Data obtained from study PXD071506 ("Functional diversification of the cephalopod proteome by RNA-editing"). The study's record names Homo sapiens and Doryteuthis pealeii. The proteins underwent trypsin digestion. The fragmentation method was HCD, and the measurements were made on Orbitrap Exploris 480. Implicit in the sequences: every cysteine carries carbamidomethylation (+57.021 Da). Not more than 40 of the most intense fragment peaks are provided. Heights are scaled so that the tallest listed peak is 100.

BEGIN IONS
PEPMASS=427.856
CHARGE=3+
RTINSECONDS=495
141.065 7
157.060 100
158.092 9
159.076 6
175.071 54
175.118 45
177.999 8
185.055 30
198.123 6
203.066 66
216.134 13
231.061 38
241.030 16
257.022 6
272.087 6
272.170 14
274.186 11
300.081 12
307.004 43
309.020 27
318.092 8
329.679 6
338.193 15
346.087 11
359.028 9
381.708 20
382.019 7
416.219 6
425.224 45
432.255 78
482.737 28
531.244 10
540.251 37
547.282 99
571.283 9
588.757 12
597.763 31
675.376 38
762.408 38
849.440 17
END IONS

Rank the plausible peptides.
SDDDSSKDGTVR - 0.99

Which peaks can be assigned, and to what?
141.065,internal GT-H2O
158.092,y1-NH3
159.076,internal GT
175.071,a2
175.118,y1
185.055,b2-H2O
198.123,internal SK-H2O
203.066,b2
216.134,internal SK
231.061,internal DD
274.186,y2
300.081,b3-H2O
318.092,b3
329.679,y6-NH3^2+
338.193,y6^2+
346.087,internal DDD
381.708,y7^2+
416.219,y8-H2O^2+
425.224,y8^2+
432.255,y4
482.737,y9^2+
531.244,y10-H2O^2+
540.251,y10^2+
547.282,y5
588.757,y11-H2O^2+
597.763,y11^2+
675.376,y6
762.408,y7
849.440,y8